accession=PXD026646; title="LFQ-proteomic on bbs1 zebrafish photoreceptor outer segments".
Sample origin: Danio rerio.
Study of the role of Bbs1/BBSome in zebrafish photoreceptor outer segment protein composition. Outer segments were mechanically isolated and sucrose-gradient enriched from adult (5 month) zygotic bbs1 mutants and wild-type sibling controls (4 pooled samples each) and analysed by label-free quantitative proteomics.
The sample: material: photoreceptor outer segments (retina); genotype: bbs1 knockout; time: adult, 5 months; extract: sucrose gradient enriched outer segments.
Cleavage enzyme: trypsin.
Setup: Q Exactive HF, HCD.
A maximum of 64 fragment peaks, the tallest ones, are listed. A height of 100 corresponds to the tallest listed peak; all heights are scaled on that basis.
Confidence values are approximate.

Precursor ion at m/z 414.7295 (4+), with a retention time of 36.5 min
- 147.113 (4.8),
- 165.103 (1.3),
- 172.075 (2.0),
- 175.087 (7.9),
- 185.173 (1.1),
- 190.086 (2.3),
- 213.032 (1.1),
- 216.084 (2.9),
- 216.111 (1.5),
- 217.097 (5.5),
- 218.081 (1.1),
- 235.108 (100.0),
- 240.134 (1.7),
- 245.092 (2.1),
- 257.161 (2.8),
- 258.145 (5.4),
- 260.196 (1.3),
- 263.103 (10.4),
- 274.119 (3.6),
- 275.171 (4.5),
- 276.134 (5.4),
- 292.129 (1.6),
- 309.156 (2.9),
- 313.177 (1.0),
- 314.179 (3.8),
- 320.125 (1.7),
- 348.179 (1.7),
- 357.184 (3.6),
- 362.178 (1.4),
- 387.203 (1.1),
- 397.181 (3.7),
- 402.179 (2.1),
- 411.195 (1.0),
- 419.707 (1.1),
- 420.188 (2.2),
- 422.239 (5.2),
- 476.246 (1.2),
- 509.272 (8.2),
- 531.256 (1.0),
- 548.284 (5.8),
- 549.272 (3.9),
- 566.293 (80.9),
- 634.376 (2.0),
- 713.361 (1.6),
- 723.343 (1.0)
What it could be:
1. LKHEDTNLASSSIIK [85%]
Chemical formula: C71H122N20O25; Calculated monoisotopic mass: 1654.8890 Da; Precursor error: -0.1 ppm; Share of listed intensity explained: 30%; Bonds covered: 5 of 14; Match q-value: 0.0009; Order taken from the database: L1-N7, S10-I13
Explained peaks: 147.113 [y1] | 260.196 [y2] | 411.195 [b7-NH3++] | 419.707 [b7++] | 476.246 [b8++] | 566.293 [y11-NH3++] | 634.376 [y6]